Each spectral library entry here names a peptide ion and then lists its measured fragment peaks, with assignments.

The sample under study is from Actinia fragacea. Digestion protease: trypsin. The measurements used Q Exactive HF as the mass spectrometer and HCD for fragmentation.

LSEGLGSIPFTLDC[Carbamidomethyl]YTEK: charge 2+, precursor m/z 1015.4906
141.505 428
141.617 264
147.113 302 (y1)
171.113 228 (int. GL)
173.128 274 (a2)
183.113 253 (b2-H2O)
187.071 265 (int. EG)
201.124 583 (b2)
217.082 226 (int. SE)
240.134 440
258.145 394 (y2-H2O)
274.104 809 (int. SEG)
282.145 228
297.156 328
312.155 325 (b3-H2O)
343.198 321
346.176 305 (int. PFT)
359.192 564 (y3-H2O)
369.177 709 (b4-H2O)
377.202 302 (y3)
387.187 1186 (b4)
408.186 353
410.238 245
426.198 785
444.208 323
455.250 429
472.275 715 (a5)
478.193 249
482.261 472 (b5-H2O)
495.220 626
500.271 326 (b5)
513.230 473
529.295 329
539.282 542 (b6-H2O)
540.270 243 (y4)
569.293 255
574.287 605 (int. PFTLD)
598.319 321
608.304 969
616.330 239 (a7)
626.314 1357 (b7-H2O)
644.323 424 (b7)
700.296 1472 (y5)
711.402 312
712.395 296
721.385 366
729.410 275 (a8)
734.316 329 (int. PFTLDC[Carbamidomethyl])
739.398 782 (b8-H2O)
757.405 296 (b8)
815.322 942 (y6)
897.375 312
928.405 522 (y7)
1029.454 970 (y8)
1127.467 367
1176.515 307 (y9)
1233.684 682
1255.559 625 (y10-H2O)
1273.575 10000 (y10)
1362.741 229
1386.663 535 (y11)
1387.662 539 (y11 iso1)
1473.693 490 (y12)
1530.707 1451 (y13)
Confidence: high, 99%

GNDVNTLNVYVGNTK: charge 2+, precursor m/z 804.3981
101.071 1713
102.055 973
110.071 4114
117.102 954
120.080 4235
129.102 4038 (y1-H2O)
130.086 1230 (y1-NH3)
133.042 1086
136.075 2683 (immonium Y)
140.047 1344
147.112 2821 (y1)
158.092 978
159.091 1953
169.096 979
172.071 2407 (b2)
175.118 3971
187.107 1312
201.080 996
201.122 1174
211.040 3351
215.138 1600 (int. TL)
216.097 2049 (int. NT)
228.133 3941 (int. LN)
229.117 963
230.113 1433
246.144 1029
258.144 1478
260.195 1586
270.070 1234 (b3-NH3)
275.171 993
287.097 10000 (b3)
307.104 1352
311.138 1603
329.181 1170 (int. NTL)
341.144 1722
341.216 1459
345.176 3573 (y3-NH3)
358.171 1295
392.235 1049
419.223 4716 (y4)
428.215 1131
440.247 1045
472.163 1626
474.198 1256
518.289 3041 (y5)
541.294 2231
543.201 968
545.235 1112
559.307 1097
566.216 1359
624.294 1133
681.353 5629 (y6)
769.358 1876
776.358 1055
780.426 1514 (y7)
787.399 1061
894.462 4135 (y8)
896.395 982
996.480 1156
1007.546 2828 (y9)
1108.586 2498 (y10)
1110.522 2320
1205.599 1698 (y11-NH3)
1222.646 4466 (y11)
Confidence: fairly high, 90%

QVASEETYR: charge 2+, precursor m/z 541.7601
101.071 864 (a1)
102.055 597 (immonium E)
110.072 1410
120.081 632
129.066 607
129.103 2244
130.087 529
131.082 913 (int. AS-CO)
133.043 681
136.076 1175 (immonium Y)
141.066 449 (int. AS-H2O)
147.113 936
155.118 555
159.077 847 (int. AS)
170.093 640
171.149 1669
175.119 2571 (y1)
181.061 1229
182.129 4844
183.113 3762
185.165 3906
189.087 555 (int. SE-CO)
199.072 925 (int. SE-H2O)
199.144 523
200.140 4141 (a2)
210.124 1794 (b2-H2O)
211.108 756 (b2-NH3)
213.160 696
217.082 807 (int. SE)
228.134 779 (b2)
245.060 402
258.145 425 (int. VAS)
262.086 1565
270.109 475
272.172 6416
281.161 563 (b3-H2O)
282.145 637 (b3-NH3)
307.144 1250
321.156 456 (y2-NH3)
338.182 679 (y2)
398.223 371
439.230 1781 (y3)
524.257 388
532.753 3718 (prec-H2O++)
550.262 378 (y4-H2O)
568.272 3076 (y4)
618.265 564
640.259 468
679.305 590 (y5-H2O)
689.304 1005
697.314 2339 (y5)
754.301 560
766.332 424 (y6-H2O)
770.280 432
784.346 4563 (y6)
820.341 731
821.315 645
837.362 851
852.302 491
855.383 10000 (y7)
868.331 625
869.330 1855
885.305 665
954.449 662 (y8)
Confidence: high, 99%

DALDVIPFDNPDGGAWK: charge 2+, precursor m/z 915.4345
129.102 237 (y1-H2O)
133.723 389
136.075 291
147.076 166
147.112 333 (y1)
159.075 380 (a2)
169.133 440
187.071 1292 (b2)
187.107 205 (int. DV-CO)
197.128 580
201.123 243 (int. LD-CO)
212.102 213 (int. NP)
215.102 413 (int. DV)
215.138 246
217.132 201
218.149 271
229.117 500 (int. LD)
241.117 175
255.132 301
260.159 228
300.154 1655 (b3)
303.785 447
325.186 293
328.185 519 (int. LDV)
330.128 355
332.195 297
333.191 251 (y2)
354.200 471
360.153 173 (int. PFD)
360.189 205
397.169 320 (b4-H2O)
399.222 370 (int. ALDV)
401.165 1060
415.180 5254 (b4)
427.217 222
443.206 194
468.245 285
469.227 385
471.253 939
474.195 348 (int. PFDN)
483.241 194
486.254 1318 (a5)
496.237 238 (b5-H2O)
514.248 3997 (b5)
518.270 947 (y5)
528.262 224
599.333 184 (a6)
602.272 713 (y11++)
627.329 406 (b6)
658.813 218 (y12++)
686.273 480 (int. PFDNPD)
730.347 1555 (y7)
844.391 989 (y8)
871.351 617
959.416 589 (y9)
984.436 186
1057.426 474
1106.484 471 (y10)
1163.560 242
1185.528 506 (y11-H2O)
1186.512 349 (y11-NH3)
1203.536 10000 (y11)
1316.623 1560 (y12)
1415.676 233 (y13)
Confidence: high, 99%